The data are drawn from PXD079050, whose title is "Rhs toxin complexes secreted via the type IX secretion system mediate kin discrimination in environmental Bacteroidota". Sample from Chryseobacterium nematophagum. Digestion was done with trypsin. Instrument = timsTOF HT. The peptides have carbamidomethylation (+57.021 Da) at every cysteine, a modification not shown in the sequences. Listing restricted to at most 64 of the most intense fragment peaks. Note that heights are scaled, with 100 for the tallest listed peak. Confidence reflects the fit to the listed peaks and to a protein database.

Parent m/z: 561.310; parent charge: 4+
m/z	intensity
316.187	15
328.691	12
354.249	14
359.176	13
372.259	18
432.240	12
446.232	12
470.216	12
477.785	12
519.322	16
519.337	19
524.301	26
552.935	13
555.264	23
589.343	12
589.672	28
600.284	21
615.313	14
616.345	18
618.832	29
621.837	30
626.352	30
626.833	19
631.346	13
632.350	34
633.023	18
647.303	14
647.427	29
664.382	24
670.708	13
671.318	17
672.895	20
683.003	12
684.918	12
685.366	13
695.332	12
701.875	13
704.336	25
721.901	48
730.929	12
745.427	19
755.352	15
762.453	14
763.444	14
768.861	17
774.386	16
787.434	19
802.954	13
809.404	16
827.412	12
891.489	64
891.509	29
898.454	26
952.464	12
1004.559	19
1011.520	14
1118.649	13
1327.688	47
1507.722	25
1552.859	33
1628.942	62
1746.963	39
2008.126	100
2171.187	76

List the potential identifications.
AYLEHGINLNLIEDKFPKK 0.99

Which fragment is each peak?
354.25 -> y3-H2O; 372.26 -> y3; 519.32 -> y4; 589.34 -> y15+++; 616.35 -> y10++; 632.35 -> y16+++; 647.43 -> y5; 664.38 -> y11-NH3++; 671.32 -> b6; 672.90 -> y11++; 745.43 -> y6-NH3; 762.45 -> y6; 891.49 -> y7; 898.45 -> b8; 1004.56 -> y8; 1011.52 -> b9; 1628.94 -> y14; 2008.13 -> y17; 2171.19 -> y18

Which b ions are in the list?
b6, b8 and b9.

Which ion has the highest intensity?
The ion observed at m/z 2008.126 is y17. It represents the last 17 residues (LEHGINLNLIEDKFPKK), charge 1+.

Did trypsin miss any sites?
The chain stayed uncut after K15 and K18, which makes 2.